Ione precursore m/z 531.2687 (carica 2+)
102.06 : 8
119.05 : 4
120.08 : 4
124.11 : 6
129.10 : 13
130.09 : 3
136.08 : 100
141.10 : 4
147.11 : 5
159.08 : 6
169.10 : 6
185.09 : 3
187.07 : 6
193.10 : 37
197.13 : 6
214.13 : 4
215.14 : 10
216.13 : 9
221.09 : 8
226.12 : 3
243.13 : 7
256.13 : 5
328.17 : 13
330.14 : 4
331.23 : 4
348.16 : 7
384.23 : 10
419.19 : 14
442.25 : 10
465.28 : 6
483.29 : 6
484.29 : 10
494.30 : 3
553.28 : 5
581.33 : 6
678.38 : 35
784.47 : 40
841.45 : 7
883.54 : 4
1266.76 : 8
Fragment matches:
y1 +K 147.11
y3 +AL 331.23
y4 +Y 494.30
y5 +S 581.33
y6 +P 678.38
y7 +Y 841.45
b2 +GY 221.09
y1-H2O 129.10
y1-NH3 130.09
a2 193.10
int PS 185.09
int YPS-H2O 330.14
int YPS 348.16
int PSYA 419.19
imm Y 136.08
Top hit: GYYPSYALK (near certain)
Mods: none
Molecular formula: C52H72N10O14
Calculated mass: 1060.5229 Da
Intensity explained: 56%
Bonds covered: 6 of 8
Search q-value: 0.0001
From protein: Aryl-phospho-beta-D-glucosidase BglA (bglA, P42973)
Position in protein: 273-281
Protein's organism: Bacillus subtilis
Neutral mass: 1060.523 Da
Residues the ladder does not order: G1-Y2, A7-L8

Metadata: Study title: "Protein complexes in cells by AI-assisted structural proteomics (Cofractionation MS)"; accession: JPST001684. The sample under study is from Bacillus subtilis subsp. subtilis str. 168. Conditions of this sample: strain: 168. Digestion: trypsin. Mass spectrometer: Q Exactive.